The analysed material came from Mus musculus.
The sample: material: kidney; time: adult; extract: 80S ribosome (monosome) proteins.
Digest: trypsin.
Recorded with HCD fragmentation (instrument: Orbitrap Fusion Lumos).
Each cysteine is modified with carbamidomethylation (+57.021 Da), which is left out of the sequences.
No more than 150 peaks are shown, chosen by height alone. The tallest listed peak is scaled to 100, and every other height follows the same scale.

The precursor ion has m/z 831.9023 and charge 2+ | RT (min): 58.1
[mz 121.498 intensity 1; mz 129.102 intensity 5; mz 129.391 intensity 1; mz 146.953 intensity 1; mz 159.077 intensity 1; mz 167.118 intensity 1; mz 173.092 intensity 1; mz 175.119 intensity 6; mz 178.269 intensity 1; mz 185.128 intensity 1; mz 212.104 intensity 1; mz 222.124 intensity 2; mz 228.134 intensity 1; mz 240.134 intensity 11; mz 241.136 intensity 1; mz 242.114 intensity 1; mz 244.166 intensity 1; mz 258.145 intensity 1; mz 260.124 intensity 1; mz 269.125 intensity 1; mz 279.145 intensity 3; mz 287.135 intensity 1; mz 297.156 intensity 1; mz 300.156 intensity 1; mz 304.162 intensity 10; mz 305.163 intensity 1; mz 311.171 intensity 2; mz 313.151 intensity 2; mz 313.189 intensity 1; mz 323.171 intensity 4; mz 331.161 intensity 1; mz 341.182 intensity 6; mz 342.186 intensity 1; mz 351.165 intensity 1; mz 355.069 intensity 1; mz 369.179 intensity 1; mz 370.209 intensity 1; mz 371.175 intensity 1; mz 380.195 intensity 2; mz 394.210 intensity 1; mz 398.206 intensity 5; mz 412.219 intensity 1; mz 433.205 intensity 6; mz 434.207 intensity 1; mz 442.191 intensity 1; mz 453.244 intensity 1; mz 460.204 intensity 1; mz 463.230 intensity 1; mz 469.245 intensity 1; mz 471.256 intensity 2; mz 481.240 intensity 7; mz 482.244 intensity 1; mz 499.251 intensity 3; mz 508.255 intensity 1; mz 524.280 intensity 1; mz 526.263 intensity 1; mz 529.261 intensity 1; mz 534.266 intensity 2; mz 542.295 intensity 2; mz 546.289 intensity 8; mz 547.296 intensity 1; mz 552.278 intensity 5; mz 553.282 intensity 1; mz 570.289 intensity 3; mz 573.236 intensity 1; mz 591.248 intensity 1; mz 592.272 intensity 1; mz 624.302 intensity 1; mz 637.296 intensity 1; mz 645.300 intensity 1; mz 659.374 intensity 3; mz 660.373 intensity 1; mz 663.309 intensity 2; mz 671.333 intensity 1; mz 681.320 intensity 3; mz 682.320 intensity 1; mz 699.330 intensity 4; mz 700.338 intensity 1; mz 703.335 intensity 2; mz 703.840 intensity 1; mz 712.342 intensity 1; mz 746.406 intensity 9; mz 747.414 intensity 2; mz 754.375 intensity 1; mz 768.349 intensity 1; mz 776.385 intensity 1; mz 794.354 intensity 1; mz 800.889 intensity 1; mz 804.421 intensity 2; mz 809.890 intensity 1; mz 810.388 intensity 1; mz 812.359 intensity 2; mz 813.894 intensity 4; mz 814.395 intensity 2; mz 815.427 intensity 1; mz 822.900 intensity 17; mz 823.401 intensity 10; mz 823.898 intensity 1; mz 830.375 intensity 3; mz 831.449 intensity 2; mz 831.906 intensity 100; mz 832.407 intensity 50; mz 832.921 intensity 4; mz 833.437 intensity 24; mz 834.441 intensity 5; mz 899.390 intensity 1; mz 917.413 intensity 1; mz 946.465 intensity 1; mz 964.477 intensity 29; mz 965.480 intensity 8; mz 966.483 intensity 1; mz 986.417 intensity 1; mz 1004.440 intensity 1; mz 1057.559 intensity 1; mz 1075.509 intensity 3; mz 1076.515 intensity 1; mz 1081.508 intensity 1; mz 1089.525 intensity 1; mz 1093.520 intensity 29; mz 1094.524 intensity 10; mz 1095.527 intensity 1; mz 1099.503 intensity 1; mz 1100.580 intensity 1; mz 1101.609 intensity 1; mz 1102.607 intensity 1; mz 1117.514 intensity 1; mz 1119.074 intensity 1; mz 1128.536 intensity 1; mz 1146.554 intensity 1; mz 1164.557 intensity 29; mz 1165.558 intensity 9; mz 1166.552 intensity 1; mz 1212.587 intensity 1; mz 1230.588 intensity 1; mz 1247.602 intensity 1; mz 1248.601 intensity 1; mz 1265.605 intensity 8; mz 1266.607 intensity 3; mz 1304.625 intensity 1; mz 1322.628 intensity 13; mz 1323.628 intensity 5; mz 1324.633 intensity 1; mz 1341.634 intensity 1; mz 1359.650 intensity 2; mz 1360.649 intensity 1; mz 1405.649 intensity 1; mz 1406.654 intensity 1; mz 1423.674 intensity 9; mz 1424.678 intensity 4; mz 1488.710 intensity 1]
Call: unknown
Neutral mass: 1661.790 Da